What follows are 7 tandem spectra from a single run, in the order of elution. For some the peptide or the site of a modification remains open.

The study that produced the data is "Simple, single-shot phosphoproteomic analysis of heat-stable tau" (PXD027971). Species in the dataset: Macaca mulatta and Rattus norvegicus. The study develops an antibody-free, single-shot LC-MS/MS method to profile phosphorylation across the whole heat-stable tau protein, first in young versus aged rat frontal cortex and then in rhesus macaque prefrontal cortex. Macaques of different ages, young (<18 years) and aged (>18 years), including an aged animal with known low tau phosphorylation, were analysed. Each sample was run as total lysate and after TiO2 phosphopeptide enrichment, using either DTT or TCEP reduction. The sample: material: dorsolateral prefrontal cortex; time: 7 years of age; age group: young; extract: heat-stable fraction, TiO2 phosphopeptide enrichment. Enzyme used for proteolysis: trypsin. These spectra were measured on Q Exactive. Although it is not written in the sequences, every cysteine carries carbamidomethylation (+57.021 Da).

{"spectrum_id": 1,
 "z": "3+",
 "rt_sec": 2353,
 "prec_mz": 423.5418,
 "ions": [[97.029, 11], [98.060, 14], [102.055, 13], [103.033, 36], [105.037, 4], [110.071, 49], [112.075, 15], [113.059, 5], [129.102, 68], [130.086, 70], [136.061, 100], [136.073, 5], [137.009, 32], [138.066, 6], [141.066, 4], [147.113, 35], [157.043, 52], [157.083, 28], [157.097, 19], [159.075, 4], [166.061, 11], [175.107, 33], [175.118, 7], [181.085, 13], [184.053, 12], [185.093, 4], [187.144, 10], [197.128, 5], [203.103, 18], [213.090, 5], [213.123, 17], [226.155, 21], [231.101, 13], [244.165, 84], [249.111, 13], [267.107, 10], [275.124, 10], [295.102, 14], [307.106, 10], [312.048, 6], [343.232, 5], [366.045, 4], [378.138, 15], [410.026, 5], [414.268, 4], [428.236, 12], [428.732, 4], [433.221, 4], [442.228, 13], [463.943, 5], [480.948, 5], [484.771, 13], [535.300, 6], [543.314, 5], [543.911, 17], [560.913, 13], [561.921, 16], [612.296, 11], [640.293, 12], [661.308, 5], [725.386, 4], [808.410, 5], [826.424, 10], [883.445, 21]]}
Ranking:
* TTIS(+79.97)DKEAVPK [0.99]
PTMs: phosphorylation on S4
Formula: C51H90N13O22P
Measured neutral mass: 1267.604 Da
Order not shown by the fragments: I3-K6
Peaks accounted for: immonium E (102.055); y1-H2O (129.102); y1-NH3 (130.086); y1 (147.113); a2 (175.107); b2-H2O (185.093); b2 (203.103); y2-H2O (226.155); y2 (244.165); y3 (343.232); y4 (414.268); y8-H3PO4²⁺ (428.236); y9-H3PO4²⁺ (484.771); y10-H3PO4²⁺ (535.300); y5 (543.314)

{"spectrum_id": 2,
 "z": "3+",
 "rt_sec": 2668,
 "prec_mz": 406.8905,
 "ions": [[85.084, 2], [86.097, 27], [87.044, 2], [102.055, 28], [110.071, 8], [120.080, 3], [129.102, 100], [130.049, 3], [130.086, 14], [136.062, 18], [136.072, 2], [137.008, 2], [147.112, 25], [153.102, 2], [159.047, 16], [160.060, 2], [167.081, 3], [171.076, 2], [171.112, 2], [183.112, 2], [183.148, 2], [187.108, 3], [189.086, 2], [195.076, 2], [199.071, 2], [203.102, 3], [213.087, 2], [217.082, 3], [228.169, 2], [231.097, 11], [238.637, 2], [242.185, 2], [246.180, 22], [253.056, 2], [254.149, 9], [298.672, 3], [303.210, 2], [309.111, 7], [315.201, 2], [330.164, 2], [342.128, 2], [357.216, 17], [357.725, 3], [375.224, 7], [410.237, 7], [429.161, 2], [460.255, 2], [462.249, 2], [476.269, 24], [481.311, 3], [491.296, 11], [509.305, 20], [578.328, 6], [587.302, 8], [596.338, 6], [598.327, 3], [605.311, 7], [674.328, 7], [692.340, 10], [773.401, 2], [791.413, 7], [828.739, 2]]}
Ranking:
* EGIKVSETEVK [0.99]
PTMs: none
Formula: C52H91N13O20
Measured neutral mass: 1217.650 Da
Order not shown by the fragments: E1-I3
Peaks accounted for: immonium L/I (86.097); a1 (102.055); y1-H2O (129.102); y1-NH3 (130.086); y1 (147.112); int(GI) (171.112); int(VS) (187.108); int(SE-CO) (189.086); int(SE-H2O) (199.071); int(ET-CO) (203.102); int(ET-H2O) (213.087); int(SE) (217.082); y2-H2O (228.169); int(ET) (231.097); y4²⁺ (238.637); int(IK) (242.185); y2 (246.180); b6-H2O²⁺ (298.672); int(KVS) (315.201); int(TEV) (330.164); y3-H2O (357.216); y3 (375.224); b4-H2O (410.237); y8²⁺ (460.255); y4 (476.269); b5-H2O (509.305); y5-H2O (587.302); b6-H2O (596.338); y5 (605.311); y6-H2O (674.328); y6 (692.340); y7-H2O (773.401); y7 (791.413)

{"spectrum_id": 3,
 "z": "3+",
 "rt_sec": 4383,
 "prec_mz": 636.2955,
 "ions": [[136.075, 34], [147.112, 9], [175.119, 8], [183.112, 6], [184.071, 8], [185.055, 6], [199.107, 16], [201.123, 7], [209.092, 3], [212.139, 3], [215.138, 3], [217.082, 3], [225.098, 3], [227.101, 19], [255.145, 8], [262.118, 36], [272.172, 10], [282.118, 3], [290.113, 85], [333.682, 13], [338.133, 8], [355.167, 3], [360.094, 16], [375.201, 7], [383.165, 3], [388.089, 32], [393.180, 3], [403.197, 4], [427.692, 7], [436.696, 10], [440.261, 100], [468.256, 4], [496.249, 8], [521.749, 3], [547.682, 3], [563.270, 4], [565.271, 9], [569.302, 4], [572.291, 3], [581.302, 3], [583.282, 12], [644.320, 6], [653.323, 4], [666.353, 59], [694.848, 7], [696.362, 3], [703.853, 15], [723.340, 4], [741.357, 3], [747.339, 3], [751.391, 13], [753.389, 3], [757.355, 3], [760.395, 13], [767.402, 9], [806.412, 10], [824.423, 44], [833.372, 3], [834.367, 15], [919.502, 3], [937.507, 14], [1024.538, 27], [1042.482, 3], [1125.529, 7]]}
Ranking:
* S(+79.97)GYITSGHSLGTPEPAPR [0.99]
PTMs: phosphorylation on S1
Formula: C79H124N23O30P
Measured neutral mass: 1905.865 Da
Order not shown by the fragments: S1-Y3, S6-G7, P15-A16
Peaks accounted for: immonium Y (136.075); y1 (175.119); int(SL-H2O) (183.112); int(TP) (199.107); int(SL) (201.123); int(PE-H2O) (209.092); int(IT) (215.138); int(HS) (225.098); int(PE) (227.101); y2-NH3 (255.145); y2 (272.172); int(SGH) (282.118); b3-H3PO4 (290.113); y6²⁺ (333.682); a3 (360.094); y7-H2O²⁺ (375.201); int(TSGH) (383.165); b3 (388.089); b8-H3PO4²⁺ (393.180); b4-H3PO4 (403.197); b9-H3PO4²⁺ (436.696); y4 (440.261); b11-H3PO4²⁺ (521.749); y5 (569.302); y11-H2O²⁺ (572.291); y11²⁺ (581.302); y13-H2O²⁺ (644.320); y13²⁺ (653.323); y6 (666.353); y14-H2O²⁺ (694.848); y14²⁺ (703.853); y15-H2O²⁺ (751.391); y15²⁺ (760.395); y7 (767.402); y8-H2O (806.412); y8 (824.423); y9-H2O (919.502); y9 (937.507); y10 (1024.538)

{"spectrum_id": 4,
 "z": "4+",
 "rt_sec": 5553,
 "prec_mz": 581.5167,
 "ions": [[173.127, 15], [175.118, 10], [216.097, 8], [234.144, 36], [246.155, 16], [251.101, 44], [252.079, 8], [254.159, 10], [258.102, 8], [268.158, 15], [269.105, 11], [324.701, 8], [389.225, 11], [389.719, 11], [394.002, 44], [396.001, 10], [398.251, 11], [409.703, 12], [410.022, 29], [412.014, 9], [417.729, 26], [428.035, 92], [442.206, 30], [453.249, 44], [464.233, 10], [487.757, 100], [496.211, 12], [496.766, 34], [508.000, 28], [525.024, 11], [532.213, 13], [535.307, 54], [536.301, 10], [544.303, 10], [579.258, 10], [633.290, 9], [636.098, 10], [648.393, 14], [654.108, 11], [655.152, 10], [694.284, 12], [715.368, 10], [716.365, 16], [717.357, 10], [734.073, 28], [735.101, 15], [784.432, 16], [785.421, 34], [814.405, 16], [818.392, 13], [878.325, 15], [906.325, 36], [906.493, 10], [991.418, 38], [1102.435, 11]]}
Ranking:
* RQLHIEGASLELS(+79.97)DDDTESK [0.95]
PTMs: phosphorylation on S13
Formula: C92H152N27O41P
Measured neutral mass: 2322.038 Da
Order not shown by the fragments: R1-L3, L10-D14, T17-E18, S19-K20
Peaks accounted for: int(GAS) (216.097); y2 (234.144); b4²⁺ (268.158); b5²⁺ (324.701); b6²⁺ (389.225); b3 (398.251); b7²⁺ (417.729); b8²⁺ (453.249); y4 (464.233); b9-H2O²⁺ (487.757); y9-H3PO4²⁺ (496.211); b9²⁺ (496.766); b4 (535.307); b10-H2O²⁺ (544.303); y5 (579.258); b5 (648.393); y6 (694.284); y8-H3PO4 (878.325); y9-H3PO4 (991.418)

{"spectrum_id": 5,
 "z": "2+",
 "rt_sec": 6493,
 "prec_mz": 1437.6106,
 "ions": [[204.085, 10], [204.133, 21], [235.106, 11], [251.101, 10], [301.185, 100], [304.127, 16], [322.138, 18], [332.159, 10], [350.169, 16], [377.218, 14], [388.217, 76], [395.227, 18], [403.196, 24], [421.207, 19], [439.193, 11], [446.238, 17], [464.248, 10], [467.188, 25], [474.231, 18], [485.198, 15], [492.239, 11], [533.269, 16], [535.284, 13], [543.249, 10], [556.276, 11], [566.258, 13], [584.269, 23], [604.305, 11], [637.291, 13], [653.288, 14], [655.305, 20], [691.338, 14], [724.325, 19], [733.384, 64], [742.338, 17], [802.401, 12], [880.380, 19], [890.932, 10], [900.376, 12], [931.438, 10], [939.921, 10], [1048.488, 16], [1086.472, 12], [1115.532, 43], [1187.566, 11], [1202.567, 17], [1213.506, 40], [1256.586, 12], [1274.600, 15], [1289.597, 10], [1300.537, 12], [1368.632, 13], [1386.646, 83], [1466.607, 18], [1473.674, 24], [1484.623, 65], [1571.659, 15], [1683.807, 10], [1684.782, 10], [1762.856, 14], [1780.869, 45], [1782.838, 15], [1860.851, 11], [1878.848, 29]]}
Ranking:
* AYSYVASSS(+79.97)PPLSPSSPSES(+79.97)PTFSPGK [0.85]
* AYSYVASS(+79.97)SPPLSPSSPSES(+79.97)PTFSPGK [0.10]
Too few site-determining ions to place the modification firmly.
PTMs: phosphorylation on S9 and phosphorylation on S20
Formula: C121H182N28O49P2
Measured neutral mass: 2873.207 Da
Order not shown by the fragments: A1-Y2, S8-S9, P10-L12, P14-S15, P17-E19, P21-T22, G26-K27
Peaks accounted for (best match): y2 (204.133); b2 (235.106); int(YS) (251.101); y3 (301.185); b3-H2O (304.127); b3 (322.138); int(FSP) (332.159); int(SYV) (350.169); y4 (388.217); int(PPLS) (395.227); int(SYVA) (421.207); b4-H2O (467.188); b4 (485.198); y5 (535.284); a5 (556.276); b5-H2O (566.258); b5 (584.269); b6-H2O (637.291); b6 (655.305); b7-H2O (724.325); y7 (733.384); b7 (742.338); y8-H3PO4 (802.401); y18-H3PO4²⁺ (890.932); y8 (900.376); y9-H3PO4 (931.438); y18²⁺ (939.921); y11-H3PO4 (1115.532); y12-H3PO4 (1202.567); y11 (1213.506); y13-H3PO4 (1289.597); y12 (1300.537); y14-H3PO4 (1386.646); y14-H2O (1466.607); y15-H3PO4 (1473.674); y14 (1484.623); y15 (1571.659); y17-H3PO4 (1683.807); y18-H3PO4 (1780.869); y18 (1878.848)

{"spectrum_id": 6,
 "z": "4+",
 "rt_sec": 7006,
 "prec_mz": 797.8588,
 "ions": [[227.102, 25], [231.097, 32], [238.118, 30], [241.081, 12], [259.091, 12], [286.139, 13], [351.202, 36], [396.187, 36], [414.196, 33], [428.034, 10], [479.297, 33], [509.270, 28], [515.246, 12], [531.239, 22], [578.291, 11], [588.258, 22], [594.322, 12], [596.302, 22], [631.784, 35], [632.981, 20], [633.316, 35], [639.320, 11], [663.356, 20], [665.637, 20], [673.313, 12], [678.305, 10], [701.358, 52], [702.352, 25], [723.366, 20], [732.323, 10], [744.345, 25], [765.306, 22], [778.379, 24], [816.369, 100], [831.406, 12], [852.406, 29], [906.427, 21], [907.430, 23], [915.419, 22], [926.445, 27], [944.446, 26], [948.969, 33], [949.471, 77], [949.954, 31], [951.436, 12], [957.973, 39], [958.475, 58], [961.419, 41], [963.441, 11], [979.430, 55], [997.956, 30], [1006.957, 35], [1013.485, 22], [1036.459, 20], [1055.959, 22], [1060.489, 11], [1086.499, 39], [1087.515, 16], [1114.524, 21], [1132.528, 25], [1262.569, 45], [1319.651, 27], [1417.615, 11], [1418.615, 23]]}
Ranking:
* TEATQGLDYVPSAGTIS(+79.97)PTSS(+79.97)LEEDKGFK [0.25]
* TEATQGLDYVPSAGTIS(+79.97)PTS(+79.97)SLEEDKGFK [0.20]
* TEATQGLDYVPSAGTIS(+79.97)PT(+79.97)SSLEEDKGFK [0.10]
* TEATQGLDYVPSAGT(+79.97)ISPTSS(+79.97)LEEDKGFK [0.05]
Too few site-determining ions to place the modification firmly.
Measured neutral mass: 3187.406 Da
Peaks accounted for (best match): b2 (231.097); int(GLD) (286.139); y3 (351.202); int(QGLD) (414.196); y4 (479.297); b5 (531.239); b6 (588.258); y5 (594.322); y6 (723.366); b8 (816.369); y7 (852.406); a9 (951.436); b9-H2O (961.419); b9 (979.430); y19-H3PO4²⁺ (1006.957); y19²⁺ (1055.959); b10-H2O (1060.489); b12 (1262.569); y12-H3PO4 (1319.651); y12 (1417.615)

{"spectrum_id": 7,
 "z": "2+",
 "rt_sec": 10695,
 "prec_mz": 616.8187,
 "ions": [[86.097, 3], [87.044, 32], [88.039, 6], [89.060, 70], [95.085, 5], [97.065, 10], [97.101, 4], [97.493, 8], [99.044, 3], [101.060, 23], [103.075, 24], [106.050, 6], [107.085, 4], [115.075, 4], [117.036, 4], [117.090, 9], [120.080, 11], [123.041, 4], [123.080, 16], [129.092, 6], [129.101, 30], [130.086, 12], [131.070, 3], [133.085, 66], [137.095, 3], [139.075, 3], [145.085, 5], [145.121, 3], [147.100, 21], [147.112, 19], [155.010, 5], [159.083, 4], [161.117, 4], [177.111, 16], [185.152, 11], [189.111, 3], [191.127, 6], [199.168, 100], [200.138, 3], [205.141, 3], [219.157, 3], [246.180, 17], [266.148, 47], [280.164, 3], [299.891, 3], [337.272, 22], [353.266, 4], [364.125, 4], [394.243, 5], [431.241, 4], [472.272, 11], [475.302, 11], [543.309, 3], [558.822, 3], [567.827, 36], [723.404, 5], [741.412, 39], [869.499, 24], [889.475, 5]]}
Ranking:
* S(+79.97)PVKPTAPEVK [0.99]
PTMs: phosphorylation on S1
Formula: C52H90N13O19P
Measured neutral mass: 1231.623 Da
Order not shown by the fragments: S1-V3, P5-T6, P8-E9
Peaks accounted for: y1-H2O (129.101); y1-NH3 (130.086); y1 (147.112); y2 (246.180); b3-H3PO4 (266.148); b3 (364.125); b4-H3PO4 (394.243); y4 (472.272); y5 (543.309); prec-H3PO4²⁺ (567.827); y7-H2O (723.404); y7 (741.412); y8 (869.499); b9-H3PO4 (889.475)